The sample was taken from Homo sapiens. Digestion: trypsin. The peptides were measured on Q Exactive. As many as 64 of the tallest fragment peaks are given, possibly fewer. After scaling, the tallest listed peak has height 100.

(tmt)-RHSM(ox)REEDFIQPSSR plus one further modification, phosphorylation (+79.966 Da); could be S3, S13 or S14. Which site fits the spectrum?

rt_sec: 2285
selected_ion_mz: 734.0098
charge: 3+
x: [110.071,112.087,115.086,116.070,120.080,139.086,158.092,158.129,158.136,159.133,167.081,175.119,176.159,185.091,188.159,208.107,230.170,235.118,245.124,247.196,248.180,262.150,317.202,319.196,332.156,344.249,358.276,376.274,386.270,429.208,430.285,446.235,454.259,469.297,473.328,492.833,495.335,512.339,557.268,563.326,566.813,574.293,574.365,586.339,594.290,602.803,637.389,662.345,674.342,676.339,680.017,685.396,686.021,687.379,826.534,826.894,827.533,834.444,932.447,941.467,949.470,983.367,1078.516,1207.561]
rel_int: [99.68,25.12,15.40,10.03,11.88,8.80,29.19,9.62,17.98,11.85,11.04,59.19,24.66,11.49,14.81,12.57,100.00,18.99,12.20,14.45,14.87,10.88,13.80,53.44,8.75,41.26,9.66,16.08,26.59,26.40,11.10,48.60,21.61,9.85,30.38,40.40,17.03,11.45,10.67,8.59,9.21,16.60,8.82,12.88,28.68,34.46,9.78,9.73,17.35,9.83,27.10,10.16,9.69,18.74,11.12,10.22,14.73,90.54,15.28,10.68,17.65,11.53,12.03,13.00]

Site assignment: S3 ((tmt)-RHS(ph)M(ox)REEDFIQPSSR). Take y4 at 446.235, y6 at 687.379 and y7 at 834.444: this evidence fits S3 and not S13. y4 at 446.235, y6 at 687.379 and y7 at 834.444: consistent with S3, not with S14.

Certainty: almost certain
Identified fragments: 110.07 [imm(H)] | 112.09 [imm(R-17)] | 120.08 [imm(F)] | 158.09 [y1-17] | 167.08 [int(PS-18)] | 175.12 [y1] | 185.09 [int(PS)] | 230.17 [cleaved tag] | 245.12 [y2-17] | 262.15 [y2] | 332.16 [y3-17] | 358.28 [a1] | 386.27 [b1] | 429.21 [y4-17] | 446.24 [y4] | 495.34 [a2] | 557.27 [y5-17] | 574.29 [y5] | 687.38 [y6] | 834.44 [y7] | 932.45 [y8-17] | 949.47 [y8] | 1078.52 [y9] | 1207.56 [y10]